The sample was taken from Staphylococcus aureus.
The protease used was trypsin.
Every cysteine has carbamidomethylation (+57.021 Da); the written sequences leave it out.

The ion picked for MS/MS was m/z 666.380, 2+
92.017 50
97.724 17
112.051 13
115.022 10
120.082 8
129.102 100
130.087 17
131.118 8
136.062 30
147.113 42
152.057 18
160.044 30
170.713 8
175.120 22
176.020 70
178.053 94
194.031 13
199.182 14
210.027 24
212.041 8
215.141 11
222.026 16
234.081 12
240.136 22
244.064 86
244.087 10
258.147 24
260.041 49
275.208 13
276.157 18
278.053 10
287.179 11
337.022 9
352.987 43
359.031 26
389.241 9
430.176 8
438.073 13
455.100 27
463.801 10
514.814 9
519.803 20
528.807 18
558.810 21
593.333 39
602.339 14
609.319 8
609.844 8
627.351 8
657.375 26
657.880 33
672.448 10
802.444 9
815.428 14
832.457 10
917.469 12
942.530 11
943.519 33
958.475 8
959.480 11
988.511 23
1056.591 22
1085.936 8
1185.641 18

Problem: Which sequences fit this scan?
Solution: ILERDTSKLEK
Reliability: confident

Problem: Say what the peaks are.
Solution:
* 147.113 = y1
* 276.157 = y2
* 389.241 = y3
* 609.844 = y10^2
* 627.351 = b5
* 815.428 = b7
* 943.519 = b8
* 1056.591 = b9
* 528.807 = b9^2
* 1185.641 = b10
* 593.333 = b10^2
* 129.102 = y1-H2O
* 130.087 = y1-NH3
* 258.147 = y2-H2O
* 802.444 = y7-H2O
* 519.803 = b9-H2O^2
* 199.182 = a2
* 657.375 = precursor-H2O^2
* 657.880 = precursor-H2O^2 13C

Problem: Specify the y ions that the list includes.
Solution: y1, y2, y3 and y10.

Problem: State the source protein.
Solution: Asparagine--tRNA ligase (asnS, P67571), residues 259 to 269.

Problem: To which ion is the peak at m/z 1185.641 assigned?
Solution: m/z 1185.641: b10, the first 10 residues (ILERDTSKLE), charge 1+.

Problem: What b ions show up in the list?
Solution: b5, b7, b8, b9 and b10.